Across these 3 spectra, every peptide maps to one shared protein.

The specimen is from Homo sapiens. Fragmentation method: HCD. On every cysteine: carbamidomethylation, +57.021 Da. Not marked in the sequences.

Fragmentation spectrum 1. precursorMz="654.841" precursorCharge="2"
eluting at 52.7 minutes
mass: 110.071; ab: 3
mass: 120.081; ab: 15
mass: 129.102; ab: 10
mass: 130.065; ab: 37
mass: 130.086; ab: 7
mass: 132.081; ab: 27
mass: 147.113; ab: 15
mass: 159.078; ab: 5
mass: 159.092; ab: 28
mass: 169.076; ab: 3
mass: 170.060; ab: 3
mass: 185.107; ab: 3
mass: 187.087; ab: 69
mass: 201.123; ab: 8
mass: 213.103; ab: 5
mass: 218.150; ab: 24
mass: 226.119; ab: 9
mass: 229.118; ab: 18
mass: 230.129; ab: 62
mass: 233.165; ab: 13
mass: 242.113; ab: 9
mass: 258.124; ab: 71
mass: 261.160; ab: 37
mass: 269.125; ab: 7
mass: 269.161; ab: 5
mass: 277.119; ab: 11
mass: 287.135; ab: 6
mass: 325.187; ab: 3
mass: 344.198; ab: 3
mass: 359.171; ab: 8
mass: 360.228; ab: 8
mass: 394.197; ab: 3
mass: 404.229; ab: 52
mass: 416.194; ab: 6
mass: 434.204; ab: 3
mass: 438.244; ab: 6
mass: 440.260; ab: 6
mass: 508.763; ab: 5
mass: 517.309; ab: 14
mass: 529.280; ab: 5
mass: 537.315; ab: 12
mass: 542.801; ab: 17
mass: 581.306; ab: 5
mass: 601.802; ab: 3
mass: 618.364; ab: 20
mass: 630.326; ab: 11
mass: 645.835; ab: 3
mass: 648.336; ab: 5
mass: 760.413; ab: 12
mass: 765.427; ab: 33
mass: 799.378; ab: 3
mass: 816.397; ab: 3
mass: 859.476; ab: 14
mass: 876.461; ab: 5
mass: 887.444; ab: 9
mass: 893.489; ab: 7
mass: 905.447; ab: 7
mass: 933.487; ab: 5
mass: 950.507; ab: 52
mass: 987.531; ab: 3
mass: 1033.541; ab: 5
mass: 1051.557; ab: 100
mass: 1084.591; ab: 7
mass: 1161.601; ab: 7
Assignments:
y1	147.113
y2	218.150
y3	404.229
y4	517.309
y5	618.364
y6	765.427
y7	893.489
y8	950.507
y9	1051.557
b2	258.124
b3	359.171
b4	416.194
b8	905.447
y1-H2O	129.102
y1-NH3	130.086
y2-NH3	201.123
y7-NH3	876.461
y7-H2O^2	438.244
y8-NH3	933.487
y9-H2O	1033.541
b8-H2O	887.444
a2	230.129
parent-H2O^2	645.835
int. TG	159.078
int. TGQ-H2O	269.125
int. TGQ	287.135
int. TGQF	434.204
immonium F	120.081
immonium W	159.092
Peptide: AWTGQFTIWAK (secure, 99%)

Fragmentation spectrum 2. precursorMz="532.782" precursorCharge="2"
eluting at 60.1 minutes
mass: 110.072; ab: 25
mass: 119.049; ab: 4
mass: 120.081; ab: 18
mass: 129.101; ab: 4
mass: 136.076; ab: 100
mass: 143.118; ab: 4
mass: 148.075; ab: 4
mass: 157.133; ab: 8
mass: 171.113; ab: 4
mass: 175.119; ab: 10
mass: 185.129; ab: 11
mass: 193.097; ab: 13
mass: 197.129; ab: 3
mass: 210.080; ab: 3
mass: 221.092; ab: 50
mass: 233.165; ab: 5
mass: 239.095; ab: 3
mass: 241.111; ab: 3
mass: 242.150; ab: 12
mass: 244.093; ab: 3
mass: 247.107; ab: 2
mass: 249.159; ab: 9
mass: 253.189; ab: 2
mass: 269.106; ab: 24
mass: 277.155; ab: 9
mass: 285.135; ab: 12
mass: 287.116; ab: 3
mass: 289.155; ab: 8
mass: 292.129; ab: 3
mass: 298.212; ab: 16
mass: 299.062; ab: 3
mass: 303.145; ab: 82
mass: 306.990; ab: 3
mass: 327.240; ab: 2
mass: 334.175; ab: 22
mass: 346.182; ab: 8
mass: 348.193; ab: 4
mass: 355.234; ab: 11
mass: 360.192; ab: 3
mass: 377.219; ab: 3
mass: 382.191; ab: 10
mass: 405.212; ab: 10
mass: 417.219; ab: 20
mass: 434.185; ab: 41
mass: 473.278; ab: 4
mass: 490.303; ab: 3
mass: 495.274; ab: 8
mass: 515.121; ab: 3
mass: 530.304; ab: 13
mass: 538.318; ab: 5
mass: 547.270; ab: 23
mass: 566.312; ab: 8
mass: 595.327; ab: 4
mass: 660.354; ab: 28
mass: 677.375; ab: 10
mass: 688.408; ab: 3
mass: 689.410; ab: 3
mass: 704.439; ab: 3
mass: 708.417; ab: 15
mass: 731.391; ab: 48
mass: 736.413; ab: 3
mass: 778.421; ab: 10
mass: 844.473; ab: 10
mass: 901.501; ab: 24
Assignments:
y2	303.145
y3	434.185
y4	547.270
y5	660.354
y6	731.391
y7	844.473
y8	901.501
b2	221.092
b3	334.175
b4	405.212
y1-H2O	148.075
y2-H2O	285.135
a2	193.097
a4	377.219
int. GL-CO	143.118
int. LA-CO	157.133
int. GL	171.113
int. LA	185.129
int. MH-CO	241.111
int. GLA	242.150
int. MH	269.106
int. LAL	298.212
int. GLAL	355.234
int. IMH	382.191
int. LIMH	495.274
immonium H	110.072
immonium F	120.081
immonium Y	136.076
Peptide: YGLALIMHF (secure, 99%)

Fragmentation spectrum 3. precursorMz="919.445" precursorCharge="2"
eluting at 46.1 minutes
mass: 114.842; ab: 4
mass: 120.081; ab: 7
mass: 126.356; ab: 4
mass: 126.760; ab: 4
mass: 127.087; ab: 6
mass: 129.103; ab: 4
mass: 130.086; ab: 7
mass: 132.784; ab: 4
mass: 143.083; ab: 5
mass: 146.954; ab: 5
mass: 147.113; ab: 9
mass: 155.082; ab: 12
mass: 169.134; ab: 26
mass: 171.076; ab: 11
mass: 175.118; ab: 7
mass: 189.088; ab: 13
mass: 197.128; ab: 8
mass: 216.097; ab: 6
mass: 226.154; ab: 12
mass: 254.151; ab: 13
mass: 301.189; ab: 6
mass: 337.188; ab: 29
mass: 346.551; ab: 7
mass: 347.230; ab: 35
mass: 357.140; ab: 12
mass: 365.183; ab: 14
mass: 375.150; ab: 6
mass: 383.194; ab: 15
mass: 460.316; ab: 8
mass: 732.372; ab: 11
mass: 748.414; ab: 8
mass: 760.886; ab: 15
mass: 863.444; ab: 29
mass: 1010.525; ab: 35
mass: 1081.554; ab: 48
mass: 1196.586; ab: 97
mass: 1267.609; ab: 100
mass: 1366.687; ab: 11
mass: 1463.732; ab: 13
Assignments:
y1	147.113
y3	347.230
y4	460.316
y7	748.414
y8	863.444
y9	1010.525
y10	1081.554
y11	1196.586
y12	1267.609
y13	1366.687
y14	1463.732
y14^2	732.372
y15^2	760.886
b2	189.088
b4	375.150
y1-H2O	129.103
y1-NH3	130.086
b2-H2O	171.076
b4-H2O	357.140
int. GP-CO	127.087
int. GP	155.082
int. PV-CO	169.134
int. PV	197.128
int. GPV	254.151
int. EGPV	383.194
immonium F	120.081
Peptide: STEGPVADAFN[Deamidated]NSSISIK (probable, 85%); else STEGPVADAFNN[Deamidated]SSISIK (outside chance, 15%)
Localization is not certain.

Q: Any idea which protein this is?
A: Sodium-dependent phosphate transport protein 3 (SLC17A2, O00624).

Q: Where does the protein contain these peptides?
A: YGLALIMHF (18-26), STEGPVADAFNNSSISIK (58-75), AWTGQFTIWAK (161-171).

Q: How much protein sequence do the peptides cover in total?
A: 38 of its 439 residues (9%).